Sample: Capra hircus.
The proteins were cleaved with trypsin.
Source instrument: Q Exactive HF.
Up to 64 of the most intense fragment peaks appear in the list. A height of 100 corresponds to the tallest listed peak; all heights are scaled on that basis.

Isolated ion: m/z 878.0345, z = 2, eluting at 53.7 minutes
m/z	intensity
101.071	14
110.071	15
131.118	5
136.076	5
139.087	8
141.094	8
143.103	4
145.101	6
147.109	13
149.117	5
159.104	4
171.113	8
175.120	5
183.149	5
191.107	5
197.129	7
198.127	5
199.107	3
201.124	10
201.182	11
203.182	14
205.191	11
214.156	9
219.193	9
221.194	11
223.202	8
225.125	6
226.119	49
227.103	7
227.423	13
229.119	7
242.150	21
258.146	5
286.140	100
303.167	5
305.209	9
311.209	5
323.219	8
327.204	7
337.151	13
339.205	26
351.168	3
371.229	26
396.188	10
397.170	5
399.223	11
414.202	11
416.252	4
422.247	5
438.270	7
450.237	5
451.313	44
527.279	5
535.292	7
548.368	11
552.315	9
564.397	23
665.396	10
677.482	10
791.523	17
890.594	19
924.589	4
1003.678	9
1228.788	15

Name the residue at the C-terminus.
Lysine (K).

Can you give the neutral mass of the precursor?
It comes to 1754.054 Da, via (m/z − 1.00728) × 2.

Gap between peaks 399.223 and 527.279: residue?
Peak-to-peak difference 128.056; matches glutamine (Q), residue mass 128.059.

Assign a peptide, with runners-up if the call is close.
IGDLQPQIVNLLK[iTRAQ8plex] (confidence 0.99)

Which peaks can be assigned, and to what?
b(3) = 286.14, y(1) = 451.31, a(4) = 371.23, y(2) = 564.40, y(5) = 890.59, y(4) = 791.52, y(8) = 1228.79, immonium Q = 101.07, b(4) = 399.22, y(3) = 677.48, PQIVNL internal = 665.40, cleaved tag = 305.21, y(6) = 1003.68, PQIVN internal = 552.32, b(2) = 171.11, IVN internal = 327.20, PQIV internal = 438.27, b(5) = 527.28, a(3) = 258.15

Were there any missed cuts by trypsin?
None present.

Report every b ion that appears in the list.
b2, b3, b4 and b5.